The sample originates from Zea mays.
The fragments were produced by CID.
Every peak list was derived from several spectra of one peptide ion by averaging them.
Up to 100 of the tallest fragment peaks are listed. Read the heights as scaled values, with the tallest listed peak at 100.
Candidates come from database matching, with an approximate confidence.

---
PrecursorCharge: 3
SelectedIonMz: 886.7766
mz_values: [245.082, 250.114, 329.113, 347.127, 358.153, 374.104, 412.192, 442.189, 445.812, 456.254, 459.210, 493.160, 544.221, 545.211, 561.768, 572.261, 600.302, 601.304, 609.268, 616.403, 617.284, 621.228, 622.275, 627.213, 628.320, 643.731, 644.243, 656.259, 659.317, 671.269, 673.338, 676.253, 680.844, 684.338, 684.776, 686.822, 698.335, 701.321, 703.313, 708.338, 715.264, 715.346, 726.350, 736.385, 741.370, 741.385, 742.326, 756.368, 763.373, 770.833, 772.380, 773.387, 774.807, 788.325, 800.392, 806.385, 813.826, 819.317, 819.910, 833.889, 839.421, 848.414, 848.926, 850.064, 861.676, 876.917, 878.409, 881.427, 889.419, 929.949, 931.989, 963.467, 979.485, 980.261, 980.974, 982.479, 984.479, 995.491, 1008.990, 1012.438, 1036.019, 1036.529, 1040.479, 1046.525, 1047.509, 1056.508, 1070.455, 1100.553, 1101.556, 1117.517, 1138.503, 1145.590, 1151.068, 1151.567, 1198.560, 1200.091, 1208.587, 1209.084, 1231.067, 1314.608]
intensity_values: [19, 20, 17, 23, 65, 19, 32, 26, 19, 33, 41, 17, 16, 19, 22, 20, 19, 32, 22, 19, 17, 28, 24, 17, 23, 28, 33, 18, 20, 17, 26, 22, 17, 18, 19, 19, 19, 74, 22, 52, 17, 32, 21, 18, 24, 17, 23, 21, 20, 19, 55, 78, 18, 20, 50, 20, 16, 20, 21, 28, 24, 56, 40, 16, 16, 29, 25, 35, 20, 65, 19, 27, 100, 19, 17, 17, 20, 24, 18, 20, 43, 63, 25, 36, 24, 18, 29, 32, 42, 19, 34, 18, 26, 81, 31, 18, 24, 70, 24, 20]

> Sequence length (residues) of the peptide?
Residue count: 23.

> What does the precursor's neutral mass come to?
2657.308 Da, which is the difference m/z − 1.00728 multiplied by 3.

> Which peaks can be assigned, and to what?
{"b(3)": 358.153, "b(4)": 459.210, "y(5)": 600.302, "a(6)": 673.338, "y(12)-NH3^2": 698.335, "b(6)": 701.321, "y(13)^2": 763.373, "b(7)": 800.392, "y(7)-H2O": 806.385, "y(14)^2": 819.910, "y(15)-H2O^2": 839.421, "y(15)^2": 848.414, "y(15)^2 isotope": 848.926, "y(16)^2": 929.949, "b(8)": 963.467, "y(17)^2": 979.485, "y(18)^2": 1036.019, "y(18)^2 isotope": 1036.529, "y(9)": 1070.455, "y(19)^2": 1100.553, "y(20)^2": 1151.068, "y(10)": 1198.560, "y(21)-NH3^2": 1200.091, "y(21)^2": 1208.587}

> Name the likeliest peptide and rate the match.
LEDTELVYGIIVDKDMSHPQMPK
Conf.: confident

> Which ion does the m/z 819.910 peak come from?
The peak at m/z 819.910 belongs to y(14)^2, i.e. the last 14 residues (IIVDKDMSHPQMPK), charge 2+.

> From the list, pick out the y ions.
y5, y9, y10, y13, y14, y15, y16, y17, y18, y19, y20 and y21.